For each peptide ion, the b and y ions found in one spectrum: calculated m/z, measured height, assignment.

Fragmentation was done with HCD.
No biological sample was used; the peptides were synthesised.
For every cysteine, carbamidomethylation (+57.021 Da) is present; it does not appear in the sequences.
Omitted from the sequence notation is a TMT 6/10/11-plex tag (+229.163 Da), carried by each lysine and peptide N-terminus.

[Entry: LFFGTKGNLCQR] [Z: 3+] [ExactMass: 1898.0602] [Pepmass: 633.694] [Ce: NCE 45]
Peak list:
    175.119(799) <y1>
    303.178(180) <y2>
    343.254(999) <b1>
    463.208(150) <y3>
    490.323(769) <b2>
    552.811(30) <y7++>
    576.292(140) <y4>
    576.863(100) <b6++>
    603.335(30) <y8++>
    605.373(160) <b7++>
    631.845(70) <y9++>
    637.391(240) <b3>
    662.395(360) <b8++>
    690.335(80) <y5>
    694.413(220) <b4>
    718.937(30) <b9++>
    747.357(270) <y6>
    778.914(80) <y11++>
    795.460(110) <b5>
    862.982(10) <b11++>
    1104.615(50) <y7>
    1205.662(20) <y8>
    1262.684(90) <y9>
    1409.752(50) <y10>
    1556.821(20) <y11>

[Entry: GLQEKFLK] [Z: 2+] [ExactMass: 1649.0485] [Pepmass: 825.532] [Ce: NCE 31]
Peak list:
    287.192(190) <b1>
    376.276(999) <y1>
    400.276(170) <b2>
    489.360(320) <y2>
    497.347(220) <y4++>
    528.334(180) <b3>
    581.355(180) <b6++>
    636.428(260) <y3>
    637.897(470) <b7++>
    657.377(400) <b4>
    682.439(180) <y7++>
    993.686(360) <y4>
    1014.635(190) <b5>
    1122.729(200) <y5>
    1161.703(320) <b6>
    1274.787(669) <b7>

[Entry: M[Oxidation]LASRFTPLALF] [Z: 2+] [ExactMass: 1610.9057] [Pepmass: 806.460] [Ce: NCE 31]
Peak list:
    166.086(70) <y1>
    279.170(150) <y2>
    350.207(10) <y3>
    377.206(100) <b1>
    476.268(10) <b6++>
    490.290(30) <b2>
    526.792(80) <b7++>
    560.344(150) <y5>
    618.361(20) <y11++>
    631.860(240) <b9++>
    661.392(20) <y6>
    667.379(819) <b10++>
    723.921(999) <b11++>
    804.460(20) <b5>
    964.561(20) <y8>
    1051.594(30) <y9>
    1052.576(90) <b7>
    1122.631(70) <y10>
    1235.715(110) <y11>
    1262.713(30) <b9>
    1333.750(60) <b10>